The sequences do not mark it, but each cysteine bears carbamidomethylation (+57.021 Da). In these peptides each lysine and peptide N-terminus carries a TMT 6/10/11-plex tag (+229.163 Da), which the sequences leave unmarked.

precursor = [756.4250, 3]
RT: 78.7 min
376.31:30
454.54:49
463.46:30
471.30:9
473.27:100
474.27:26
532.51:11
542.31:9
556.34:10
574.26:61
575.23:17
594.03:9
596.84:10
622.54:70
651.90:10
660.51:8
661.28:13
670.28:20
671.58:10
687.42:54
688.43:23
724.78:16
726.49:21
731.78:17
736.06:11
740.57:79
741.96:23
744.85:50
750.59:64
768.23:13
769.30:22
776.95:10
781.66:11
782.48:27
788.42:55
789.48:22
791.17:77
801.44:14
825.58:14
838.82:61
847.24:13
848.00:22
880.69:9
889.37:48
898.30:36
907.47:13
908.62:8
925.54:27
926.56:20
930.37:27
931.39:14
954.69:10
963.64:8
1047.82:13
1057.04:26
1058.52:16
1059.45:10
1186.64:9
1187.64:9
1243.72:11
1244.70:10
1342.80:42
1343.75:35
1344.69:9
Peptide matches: {"LQAQMEQQGVHTITPK": "99%"}
Modifications: only the fixed ones
Monoisotopic mass: 2266.2509 Da
Share of listed intensity explained: 65%
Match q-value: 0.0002
Organism: Paratrimastix pyriformis
Residues whose order the peaks leave open: L1-Q2
Fragment matches: 376.31 is y1; 463.46 is y6^2; 471.30 is b2; 473.27 is y2; 474.27 is y2 M+1; 542.31 is b3; 556.34 is y3-H2O; 574.26 is y3; 575.23 is y3 M+1; 594.03 is b8^2; 622.54 is b9^2; 670.28 is b4; 687.42 is y4; 688.43 is y4 M+1; 740.57 is b11^2; 750.59 is precursor-H2O^3; 788.42 is y5; 789.48 is y5 M+1; 791.17 is b12^2; 801.44 is b5; 898.30 is b14^2; 907.47 is y6-H2O; 908.62 is y6-H2O M+1; 925.54 is y6; 926.56 is y6 M+1; 930.37 is b6; 931.39 is b6 M+1; 1058.52 is b7; 1059.45 is b7 M+1; 1186.64 is b8; 1243.72 is b9; 1244.70 is b9 M+1; 1342.80 is b10; 1343.75 is b10 M+1

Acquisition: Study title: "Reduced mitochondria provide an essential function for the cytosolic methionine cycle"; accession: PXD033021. The sample originates from Paratrimastix pyriformis. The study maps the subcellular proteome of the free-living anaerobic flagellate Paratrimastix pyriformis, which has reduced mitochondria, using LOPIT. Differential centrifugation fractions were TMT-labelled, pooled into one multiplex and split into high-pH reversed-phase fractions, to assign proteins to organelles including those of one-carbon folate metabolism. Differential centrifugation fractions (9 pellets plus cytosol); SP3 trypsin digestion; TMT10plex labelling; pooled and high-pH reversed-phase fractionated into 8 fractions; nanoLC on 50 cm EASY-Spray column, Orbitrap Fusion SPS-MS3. Recorded for this sample: material: cells; tmt channels: differential centrifugation subcellular fractions (LOPIT). Proteins were digested with trypsin. These are CID spectra acquired on Orbitrap Fusion. Fragments were measured at unit resolution, so match them within 0.5 m/z.